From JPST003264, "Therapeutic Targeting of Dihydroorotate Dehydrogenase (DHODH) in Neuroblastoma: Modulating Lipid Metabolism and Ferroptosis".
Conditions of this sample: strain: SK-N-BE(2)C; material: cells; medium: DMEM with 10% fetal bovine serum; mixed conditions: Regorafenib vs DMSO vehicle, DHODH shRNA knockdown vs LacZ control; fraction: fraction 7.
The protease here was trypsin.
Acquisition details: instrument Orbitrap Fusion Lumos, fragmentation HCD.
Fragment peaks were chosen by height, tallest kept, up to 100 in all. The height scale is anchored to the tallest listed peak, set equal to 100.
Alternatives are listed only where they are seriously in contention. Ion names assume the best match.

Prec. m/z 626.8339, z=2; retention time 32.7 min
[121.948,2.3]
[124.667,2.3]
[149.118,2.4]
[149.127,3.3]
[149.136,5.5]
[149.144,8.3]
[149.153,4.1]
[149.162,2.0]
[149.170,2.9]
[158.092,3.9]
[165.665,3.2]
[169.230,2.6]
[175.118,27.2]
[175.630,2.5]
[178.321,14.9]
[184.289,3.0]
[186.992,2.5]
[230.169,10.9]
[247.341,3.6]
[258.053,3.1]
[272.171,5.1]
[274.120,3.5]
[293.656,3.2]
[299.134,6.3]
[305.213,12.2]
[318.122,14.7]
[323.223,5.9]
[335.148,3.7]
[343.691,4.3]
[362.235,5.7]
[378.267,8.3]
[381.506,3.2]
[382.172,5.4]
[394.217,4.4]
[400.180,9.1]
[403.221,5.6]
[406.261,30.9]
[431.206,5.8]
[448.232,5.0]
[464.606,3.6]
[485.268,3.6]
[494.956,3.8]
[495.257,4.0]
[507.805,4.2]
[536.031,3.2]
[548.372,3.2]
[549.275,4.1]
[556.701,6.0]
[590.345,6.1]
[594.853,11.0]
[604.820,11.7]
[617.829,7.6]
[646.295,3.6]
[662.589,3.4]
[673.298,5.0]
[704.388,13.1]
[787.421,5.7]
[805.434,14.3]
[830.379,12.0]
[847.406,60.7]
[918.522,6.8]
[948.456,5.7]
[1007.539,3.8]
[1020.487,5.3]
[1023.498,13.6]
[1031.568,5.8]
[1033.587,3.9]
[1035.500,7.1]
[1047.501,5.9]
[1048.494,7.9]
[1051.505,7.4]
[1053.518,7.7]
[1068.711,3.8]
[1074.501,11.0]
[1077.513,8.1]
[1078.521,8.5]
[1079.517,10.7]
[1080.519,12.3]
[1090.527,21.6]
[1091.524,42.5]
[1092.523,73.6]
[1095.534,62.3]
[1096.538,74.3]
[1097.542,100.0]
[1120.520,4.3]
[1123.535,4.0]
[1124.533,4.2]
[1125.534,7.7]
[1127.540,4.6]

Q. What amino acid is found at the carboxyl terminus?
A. Arginine, written R.

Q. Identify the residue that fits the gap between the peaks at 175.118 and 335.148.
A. Delta = 160.030; match: cysteine (C) with carbamidomethylation (residue mass 160.031).

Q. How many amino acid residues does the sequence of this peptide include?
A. 8 residues.

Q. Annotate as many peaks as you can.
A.
158.092 y1-NH3
175.118 y1
299.134 int. PSN
305.213 cleaved tag
318.122 y2-NH3
335.148 y2
378.267 a1
400.180 int. PSNT
406.261 b1
431.206 y3-NH3
448.232 y3
549.275 y4
590.345 b3
617.829 p-H2O²⁺
646.295 y5-NH3
673.298 int. PSNTLC(+57.02)
704.388 b4
787.421 b5-H2O
805.434 b5
830.379 y7-NH3
847.406 y7
918.522 b6

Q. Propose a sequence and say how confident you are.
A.
1. (+304.21)-TPSNTLC(+57.02)R [0.99]

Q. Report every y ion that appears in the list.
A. y1, y2, y3, y4 and y7.

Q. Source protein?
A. GRB2-associated-binding protein 2 (GAB2, Q9UQC2), residues 297 to 304.

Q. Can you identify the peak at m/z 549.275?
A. mz=549.275; ion=y4; description=the last 4 residues (TLCR), charge 1+

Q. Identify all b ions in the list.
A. b1, b3, b4, b5 and b6.